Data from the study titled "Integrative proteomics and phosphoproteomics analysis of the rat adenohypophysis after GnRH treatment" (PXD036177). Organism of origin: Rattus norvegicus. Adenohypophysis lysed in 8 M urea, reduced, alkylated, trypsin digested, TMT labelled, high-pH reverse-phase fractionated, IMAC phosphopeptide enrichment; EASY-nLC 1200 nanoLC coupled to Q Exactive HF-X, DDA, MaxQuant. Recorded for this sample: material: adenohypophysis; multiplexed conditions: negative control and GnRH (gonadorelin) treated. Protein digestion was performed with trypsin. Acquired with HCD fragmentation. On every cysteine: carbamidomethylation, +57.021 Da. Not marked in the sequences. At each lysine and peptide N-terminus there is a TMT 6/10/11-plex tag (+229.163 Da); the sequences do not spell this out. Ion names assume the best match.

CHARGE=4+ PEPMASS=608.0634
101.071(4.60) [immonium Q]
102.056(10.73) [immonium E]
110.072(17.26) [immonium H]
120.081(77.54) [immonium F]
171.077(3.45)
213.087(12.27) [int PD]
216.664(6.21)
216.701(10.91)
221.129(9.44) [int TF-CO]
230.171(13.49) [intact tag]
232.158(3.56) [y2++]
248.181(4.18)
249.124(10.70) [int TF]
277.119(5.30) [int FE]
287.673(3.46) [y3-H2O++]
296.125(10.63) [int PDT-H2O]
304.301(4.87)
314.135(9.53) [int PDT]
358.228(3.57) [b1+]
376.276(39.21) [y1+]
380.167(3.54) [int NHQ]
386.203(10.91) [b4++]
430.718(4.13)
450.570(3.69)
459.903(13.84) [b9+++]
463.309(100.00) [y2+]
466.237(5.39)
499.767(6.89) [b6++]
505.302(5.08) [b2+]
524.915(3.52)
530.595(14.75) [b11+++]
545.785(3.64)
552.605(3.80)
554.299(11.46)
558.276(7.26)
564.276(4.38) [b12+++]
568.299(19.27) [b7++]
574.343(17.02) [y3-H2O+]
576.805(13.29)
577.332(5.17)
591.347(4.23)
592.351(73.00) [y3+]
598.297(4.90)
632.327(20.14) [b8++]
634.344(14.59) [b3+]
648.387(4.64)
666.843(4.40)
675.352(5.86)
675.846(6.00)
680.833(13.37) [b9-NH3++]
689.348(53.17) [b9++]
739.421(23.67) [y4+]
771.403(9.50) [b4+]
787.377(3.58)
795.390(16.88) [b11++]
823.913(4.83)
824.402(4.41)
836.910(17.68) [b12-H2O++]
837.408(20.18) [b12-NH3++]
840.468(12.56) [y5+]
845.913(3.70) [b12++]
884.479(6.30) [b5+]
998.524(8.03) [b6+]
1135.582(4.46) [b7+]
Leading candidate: QFEHLNHQNPDTFESK - 0.99
Intensity explained: 84%
Bond coverage: 14 of 15
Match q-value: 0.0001
Measured neutral mass: 2428.224 Da
Order taken from the database: P10-D11